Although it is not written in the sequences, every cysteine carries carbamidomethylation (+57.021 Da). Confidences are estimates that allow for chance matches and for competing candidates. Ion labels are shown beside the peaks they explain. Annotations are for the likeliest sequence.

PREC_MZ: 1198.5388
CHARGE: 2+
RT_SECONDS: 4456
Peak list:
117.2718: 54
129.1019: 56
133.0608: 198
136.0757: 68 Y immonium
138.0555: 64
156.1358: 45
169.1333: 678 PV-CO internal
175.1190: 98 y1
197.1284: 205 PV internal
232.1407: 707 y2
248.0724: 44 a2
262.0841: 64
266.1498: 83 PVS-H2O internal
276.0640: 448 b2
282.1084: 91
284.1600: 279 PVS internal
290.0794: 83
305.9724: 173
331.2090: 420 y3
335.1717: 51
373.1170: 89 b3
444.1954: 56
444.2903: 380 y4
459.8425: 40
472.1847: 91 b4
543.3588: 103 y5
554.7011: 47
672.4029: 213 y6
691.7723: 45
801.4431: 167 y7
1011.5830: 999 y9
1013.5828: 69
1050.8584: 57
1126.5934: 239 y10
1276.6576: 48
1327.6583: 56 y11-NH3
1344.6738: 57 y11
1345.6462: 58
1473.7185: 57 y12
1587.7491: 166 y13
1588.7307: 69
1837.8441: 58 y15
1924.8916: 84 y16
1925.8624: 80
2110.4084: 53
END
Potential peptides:
#1 DCPVSSYNEW(diox)DPLEEVIVGR: probable
Modified residues: dioxidation on W10 | Molecular formula: C103H154N26O38S | Calculated monoisotopic mass: 2395.0638 Da | Intensity explained: 79% | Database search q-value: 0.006 | Protein: Glycine amidinotransferase, mitochondrial (GATM, P50440) | Location: 63-82 | Species: Homo sapiens | Observed mass: 2395.063 Da | Order not shown by the fragments: D1-C2, S6-Y7, P12-L13

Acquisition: Biological source: Homo sapiens. Experimental condition: run type: fraction series; material: kidney cortex biopsy, pooled; fraction: gel slice 14. Cleavage enzyme: trypsin. Mass spectrometer used: Q Exactive HF.